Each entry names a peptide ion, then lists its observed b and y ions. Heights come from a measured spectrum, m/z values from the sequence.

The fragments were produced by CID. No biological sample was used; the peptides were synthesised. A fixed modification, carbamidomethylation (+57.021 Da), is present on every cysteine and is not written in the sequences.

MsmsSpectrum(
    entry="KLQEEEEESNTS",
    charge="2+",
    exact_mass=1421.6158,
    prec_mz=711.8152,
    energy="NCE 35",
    m_z=[207.098,242.186,321.140,370.245,379.190,408.173,443.711,499.287,508.233,537.215,551.749,608.770,628.330,659.294,666.258,757.373,795.300,886.415,924.343,1015.458,1053.385,1102.490,1181.444,1216.533,1294.528,1317.580],
    h=[8,6,8,18,1,20,1,22,6,20,5,34,58,999,30,63,25,68,14,144,19,70,8,91,1,1],
    ion=["y2","b2","y3","b3","b6++","y4","b7++","b4","b8++","y5","b9++","b10++","b5","b11++","y6","b6","y7","b7","y8","b8","y9","b9","y10","b10","y11","b11"]
)

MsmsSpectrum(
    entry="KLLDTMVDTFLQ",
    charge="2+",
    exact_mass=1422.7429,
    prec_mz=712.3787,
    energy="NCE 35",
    m_z=[242.186,260.160,355.270,401.231,407.229,470.297,508.277,509.268,571.345,623.304,639.344,722.372,801.454,853.412,916.481,954.460,1017.529,1069.487,1164.597,1182.571,1277.681,1295.655],
    h=[27,86,60,16,24,236,98,55,89,195,999,39,20,61,60,44,35,38,121,139,428,77],
    ion=["b2","y2","b3","b7++","y3","b4","y4","b9++","b5","y5","b11++","y6","b7","y7","b8","y8","b9","y9","b10","y10","b11","y11"]
)

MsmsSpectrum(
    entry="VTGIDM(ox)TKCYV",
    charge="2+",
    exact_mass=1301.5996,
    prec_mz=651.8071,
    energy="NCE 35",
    m_z=[201.123,258.145,281.150,335.665,371.229,409.183,441.180,486.256,511.736,523.238,551.749,569.275,593.268,602.273,633.291,670.323,734.339,817.358,862.434,932.385,1022.465,1045.469,1102.491,1185.528,1203.538],
    h=[66,33,250,2,121,63,216,213,169,32,179,167,999,339,624,112,106,182,293,412,450,39,240,79,30],
    ion=["b2","b3","y2","y5++","b4","y6++","y3","b5","b9++","y8++","y9++","y4","b10++","y10++","b6","y5","b7","y6","b8","y7","b9","y8","y9","b10","y10"]
)

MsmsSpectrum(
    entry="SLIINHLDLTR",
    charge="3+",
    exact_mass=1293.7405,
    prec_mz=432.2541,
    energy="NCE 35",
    m_z=[138.587,175.119,195.129,201.123,276.167,309.184,314.207,339.700,377.714,389.251,396.242,434.735,453.756,504.278,541.334,560.822,604.362,617.362,678.393,754.421,791.477,868.464,906.504,981.548],
    h=[1,18,10,999,15,12,372,11,75,84,28,27,22,100,87,4,36,65,16,14,1,11,2,1],
    ion=["y2++","y1","y3++","b2","y2","y5++","b3","b6++","y6++","y3","b7++","y7++","b8++","y4","b5","b10++","y10++","y5","b6","y6","b7","y7","b8","y8"]
)

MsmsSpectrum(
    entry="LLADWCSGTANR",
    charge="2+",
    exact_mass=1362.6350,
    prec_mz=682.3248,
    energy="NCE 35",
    m_z=[227.175,289.162,298.213,360.199,413.239,461.247,476.209,518.268,569.241,599.319,605.300,625.783,759.349,765.331,846.381,903.403,951.410,1004.451,1066.437,1075.488,1137.474,1189.531,1250.558],
    h=[241,107,129,187,227,140,114,369,518,357,760,171,270,999,128,45,726,120,620,95,996,71,17],
    ion=["b2","y2","b3","y3","b4","y4","y8++","y5","y10++","b5","y6","y11++","b6","y7","b7","b8","y8","b9","y9","b10","y10","b11","y11"]
)

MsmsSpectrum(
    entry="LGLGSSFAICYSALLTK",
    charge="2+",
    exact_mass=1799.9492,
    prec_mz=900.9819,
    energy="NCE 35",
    m_z=[284.197,341.218,361.245,428.250,474.329,478.250,515.282,534.792,545.366,570.310,632.398,643.844,662.351,687.360,730.876,733.388,759.387,795.461,815.929,844.440,846.472,955.492,1006.503,1068.576,1139.613,1169.566,1256.598,1286.681,1327.635,1373.713,1440.719,1460.745,1517.767,1553.803,1654.851,1687.872],
    h=[9,14,97,23,88,4,19,9,117,6,186,6,46,18,8,125,40,225,138,32,187,999,39,733,682,41,37,370,49,238,65,81,95,50,14,1],
    ion=["b3","b4","y3","b5","y4","y8++","b6","y9++","y5","y10++","y6","y11++","b7","y12++","y13++","b8","y14++","y7","y15++","y16++","b9","y8","b10","y9","y10","b11","b12","y11","b13","y12","b14","y13","y14","b15","b16","y16"]
)

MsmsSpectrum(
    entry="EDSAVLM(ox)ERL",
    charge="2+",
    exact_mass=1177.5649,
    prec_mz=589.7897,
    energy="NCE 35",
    m_z=[245.077,288.203,332.109,339.186,388.720,403.146,417.246,424.239,467.755,502.214,524.242,525.268,564.281,615.298,677.365,762.334,776.433,847.471,891.376,934.503,1047.478,1049.530],
    h=[19,61,15,59,23,36,201,22,52,141,227,5,414,51,999,37,255,50,17,66,7,1],
    ion=["b2","y2","b3","y5++","y6++","b4","y3","y7++","y8++","b5","b9++","y9++","y4","b6","y5","b7","y6","y7","b8","y8","b9","y9"]
)

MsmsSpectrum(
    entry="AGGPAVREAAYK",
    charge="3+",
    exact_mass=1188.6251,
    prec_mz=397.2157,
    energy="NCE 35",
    m_z=[129.066,147.113,186.087,191.110,283.140,305.177,310.176,369.201,369.698,381.213,418.735,440.735,452.250,453.246,454.253,502.780,522.267,531.291,559.801,581.293,738.389,809.426,880.464,907.500],
    h=[50,4,24,1,3,8,3,19,19,6,17,3,9,6,28,224,6,798,999,4,1,1,1,1],
    ion=["b2","y1","b3","y3++","b4","b7++","y2","y6++","b8++","y3","y7++","b10++","y4","b6","y8++","y9++","b11++","y10++","y11++","y5","b8","b9","b10","y8"]
)

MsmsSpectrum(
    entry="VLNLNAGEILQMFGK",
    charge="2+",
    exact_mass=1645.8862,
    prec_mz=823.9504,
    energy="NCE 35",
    m_z=[327.203,351.203,440.287,482.243,483.260,547.289,554.330,604.311,610.302,625.367,682.388,717.874,723.386,774.416,811.431,836.470,924.515,965.512,1022.534,1037.599,1093.571,1165.658,1207.614,1296.698,1320.698,1434.741,1443.766,1500.788],
    h=[147,150,154,354,165,48,399,123,381,250,100,298,564,179,274,241,332,120,999,359,460,194,665,107,114,101,156,118],
    ion=["b3","y3","b4","y4","y8++","y10++","b5","y11++","y5","b6","b7","y13++","y6","y14++","b8","y7","b9","y8","y9","b10","y10","b11","y11","b12","y12","y13","b13","b14"]
)

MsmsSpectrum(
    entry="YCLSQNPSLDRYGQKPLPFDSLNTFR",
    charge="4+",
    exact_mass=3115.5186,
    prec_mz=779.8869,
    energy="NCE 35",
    m_z=[269.143,322.187,324.101,325.685,369.201,423.235,437.185,478.930,500.248,524.217,537.278,540.623,548.775,594.977,604.290,605.317,647.011,650.362,652.276,653.843,674.335,685.353,706.686,717.891,723.048,737.394,749.343,752.059,755.709,766.319,784.410,794.051,810.431,822.424,823.062,841.883,852.421,860.757,863.372,865.110,891.962,894.121,905.931,931.815,932.453,950.404,954.457,970.013,981.476,985.159,999.489,1010.999,1027.526,1059.526,1063.488,1084.068,1096.542,1127.584,1133.060,1176.111,1178.515,1190.573,1209.626,1233.132,1290.631,1306.679,1334.616,1397.220,1434.774,1471.711,1497.679,1554.701,1619.854,1682.759],
    h=[1,2,111,7,1,3,30,1,1,12,24,3,30,2,4,3,24,9,12,20,8,22,6,11,19,36,19,30,13,14,9,7,8,177,177,9,25,14,8,43,7,528,9,963,999,2,2,25,1,49,10,15,6,1,4,2,58,3,1,25,3,3,4,3,1,35,1,1,1,1,1,1,1,1],
    ion=["y4++","y2","b2","y5++","y6++","y3","b3","y12+++","y8++","b4","y4","y14+++","y9++","y15+++","b15+++","y10++","y16+++","y5","b5","y11++","b17+++","y17+++","b18+++","y12++","y18+++","y6","b12++","y19+++","b19+++","b6","y20+++","b20+++","y14++","y21+++","b21+++","b14++","y7","b22+++","b7","y22+++","y15++","y23+++","b15++","y24+++","b24+++","b8","b16++","y16++","b25+++","y25+++","y8","b17++","y17++","b18++","b9","y18++","y9","y19++","b19++","y20++","b10","b20++","y10","y21++","b22++","y11","b11","y24++","y12","b25++","b12","b13","y14","b14"]
)

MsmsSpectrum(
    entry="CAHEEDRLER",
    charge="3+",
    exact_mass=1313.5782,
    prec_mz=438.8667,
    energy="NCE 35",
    m_z=[175.119,185.071,209.126,232.075,287.177,304.162,314.113,344.690,369.134,409.212,417.246,449.677,473.733,498.177,506.219,542.263,570.741,573.347,577.781,627.219,688.374,742.246,817.416],
    h=[150,7,11,110,409,18,35,859,59,225,140,22,458,56,15,999,96,27,226,263,3,63,4],
    ion=["y1","b3++","y3++","b2","y4++","y2","b5++","y5++","b3","y6++","y3","b7++","y7++","b4","b8++","y8++","b9++","y4","y9++","b5","y5","b6","y6"]
)

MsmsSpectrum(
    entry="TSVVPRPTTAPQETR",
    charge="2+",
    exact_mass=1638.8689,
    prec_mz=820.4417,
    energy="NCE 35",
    m_z=[276.167,288.155,369.219,387.224,405.209,452.230,470.267,484.277,500.757,533.268,554.311,627.333,630.321,640.378,676.868,682.862,701.358,726.402,733.386,737.430,769.918,802.405,838.478,903.453,939.526,1000.506,1010.563,1107.616,1156.607,1235.674,1253.660,1352.728,1364.717,1451.797,1465.765],
    h=[479,75,23,60,19,15,13,10,32,22,27,412,195,253,142,19,134,110,37,25,143,605,26,38,77,876,431,23,15,123,55,2,999,2,142],
    ion=["y2","b3","b7++","b4","y3","y8++","b9++","b5","y9++","y4","b11++","y11++","y5","b6","y12++","b13++","y6","y13++","b14++","b7","y14++","y7","b8","y8","b9","y9","b10","b11","y10","b12","y11","y12","b13","y13","b14"]
)